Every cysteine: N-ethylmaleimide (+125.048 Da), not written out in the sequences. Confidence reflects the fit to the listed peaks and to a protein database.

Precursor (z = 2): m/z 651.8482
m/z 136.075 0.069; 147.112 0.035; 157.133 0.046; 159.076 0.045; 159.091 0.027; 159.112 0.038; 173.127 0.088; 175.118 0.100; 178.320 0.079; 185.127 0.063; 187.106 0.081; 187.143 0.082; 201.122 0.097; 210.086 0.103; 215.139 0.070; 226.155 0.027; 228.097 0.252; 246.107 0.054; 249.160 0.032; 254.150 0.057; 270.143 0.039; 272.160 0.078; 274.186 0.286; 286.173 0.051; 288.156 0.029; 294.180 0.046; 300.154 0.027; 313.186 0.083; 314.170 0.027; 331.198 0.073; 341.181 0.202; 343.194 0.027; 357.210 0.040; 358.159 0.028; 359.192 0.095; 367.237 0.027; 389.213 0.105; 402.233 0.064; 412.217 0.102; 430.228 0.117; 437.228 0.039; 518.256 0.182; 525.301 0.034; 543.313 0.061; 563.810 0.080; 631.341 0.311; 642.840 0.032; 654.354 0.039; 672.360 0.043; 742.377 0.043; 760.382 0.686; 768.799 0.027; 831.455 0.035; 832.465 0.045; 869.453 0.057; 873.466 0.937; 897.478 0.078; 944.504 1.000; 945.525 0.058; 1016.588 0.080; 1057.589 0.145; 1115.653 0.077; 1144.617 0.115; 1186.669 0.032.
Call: ASSLALELEDVR (99%)
Calculated monoisotopic mass: 1301.6827 Da
Error: -0.7 ppm
Cleavages seen: 10 of 11
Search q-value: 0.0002
Neutral mass: 1301.682 Da
Order not shown by the fragments: A1-S2
Annotated peaks:
mz,ion
157.133,int. LA-CO
159.076,b(2)
173.127,int. SL-CO
175.118,y(1)
185.127,int. LA
201.122,int. SL
228.097,b(3)-H2O
246.107,b(3)
254.150,int. SLA-H2O
270.143,int. SSL-H2O
272.160,int. SLA
274.186,y(2)
288.156,int. SSL
314.170,int. ALE
331.198,a(4)
341.181,b(4)-H2O
358.159,int. LED
359.192,b(4)
389.213,y(3)
402.233,a(5)
412.217,b(5)-H2O
430.228,b(5)
518.256,y(4)
525.301,b(6)-H2O
543.313,b(6)
563.810,y(10)-H2O 2+
631.341,y(5)
642.840,precursor-H2O 2+
672.360,b(7)
742.377,y(6)-H2O
760.382,y(6)
873.466,y(7)
944.504,y(8)
1057.589,y(9)
1144.617,y(10)

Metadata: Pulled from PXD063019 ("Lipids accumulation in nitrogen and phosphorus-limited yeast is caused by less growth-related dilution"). Species listed for the study: Yarrowia lipolytica and Rhodotorula toruloides. Protease: trypsin. Ion dissociation was performed by HCD.